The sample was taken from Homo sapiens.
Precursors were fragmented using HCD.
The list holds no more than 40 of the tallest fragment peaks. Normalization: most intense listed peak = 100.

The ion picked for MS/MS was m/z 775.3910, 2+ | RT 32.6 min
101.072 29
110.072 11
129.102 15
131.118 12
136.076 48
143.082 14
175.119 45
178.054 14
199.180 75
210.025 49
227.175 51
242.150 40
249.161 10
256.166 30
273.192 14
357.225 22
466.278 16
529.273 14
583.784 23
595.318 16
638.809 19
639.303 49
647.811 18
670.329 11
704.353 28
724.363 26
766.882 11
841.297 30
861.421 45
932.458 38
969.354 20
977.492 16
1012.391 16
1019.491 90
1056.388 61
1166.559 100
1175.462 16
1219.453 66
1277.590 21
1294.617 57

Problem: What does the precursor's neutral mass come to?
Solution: Multiplying (m/z − 1.00728) by 2 gives a neutral mass of 1548.767 Da.

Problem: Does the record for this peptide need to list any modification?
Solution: No modifications to list.

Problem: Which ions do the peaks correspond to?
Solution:
m/z 175.119: y1+ +R
m/z 466.278: y3+ +YK
m/z 595.318: y4+ +E
m/z 724.363: y5+ +E
m/z 861.421: y6+ +H
m/z 932.458: y7+ +A
m/z 1019.491: y8+ +S
m/z 1166.559: y9+ +F
m/z 583.784: y9++
m/z 1294.617: y10+ +Q
m/z 647.811: y10++
m/z 704.353: y11++ +I
m/z 143.082: b2+ +AA
m/z 256.166: b3+ +I
m/z 1277.590: y10-NH3+
m/z 638.809: y10-H2O++
m/z 639.303: y10-NH3++
m/z 766.882: p-NH3++
m/z 242.150: internal IQ
m/z 101.072: Imm-Q
m/z 110.072: Imm-H
m/z 136.076: Imm-Y

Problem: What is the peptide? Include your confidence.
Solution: AAIQFSAHEEYKR
Probability correct: 99%